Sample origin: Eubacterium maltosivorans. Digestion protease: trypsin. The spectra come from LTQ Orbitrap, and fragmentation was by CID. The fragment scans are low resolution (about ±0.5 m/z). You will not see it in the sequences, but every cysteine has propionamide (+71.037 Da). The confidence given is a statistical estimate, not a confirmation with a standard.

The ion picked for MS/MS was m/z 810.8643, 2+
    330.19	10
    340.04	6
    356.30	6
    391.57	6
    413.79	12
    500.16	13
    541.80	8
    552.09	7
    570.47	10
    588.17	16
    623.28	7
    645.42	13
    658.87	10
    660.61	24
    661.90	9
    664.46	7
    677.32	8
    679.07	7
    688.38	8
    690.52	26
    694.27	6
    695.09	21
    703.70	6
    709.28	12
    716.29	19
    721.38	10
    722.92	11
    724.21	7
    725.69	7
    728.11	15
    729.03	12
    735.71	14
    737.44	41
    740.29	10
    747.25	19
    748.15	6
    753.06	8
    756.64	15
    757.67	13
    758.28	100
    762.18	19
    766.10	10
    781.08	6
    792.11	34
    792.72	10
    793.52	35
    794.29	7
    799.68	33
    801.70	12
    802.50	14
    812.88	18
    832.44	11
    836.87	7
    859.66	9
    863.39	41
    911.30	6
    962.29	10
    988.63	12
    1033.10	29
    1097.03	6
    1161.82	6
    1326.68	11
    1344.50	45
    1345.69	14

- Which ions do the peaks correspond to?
  y6+ at 762.18 | y7+ +T at 863.39 | y8+ +V at 962.29 | b5+ at 588.17 | b7+ +AV at 758.28 | b12+ at 1344.50 | b13++ +E at 737.44 | b3-H2O+ at 340.04 | b7-H2O+ at 740.29 | a3+ at 330.19 | precursor-H2O++ at 801.70 | b12+ iso1 at 1345.69

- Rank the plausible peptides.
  {"DKNTEAVTEENIEE": 0.99}

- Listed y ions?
  y6, y7 and y8.

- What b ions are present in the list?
  b5, b7, b12 and b13.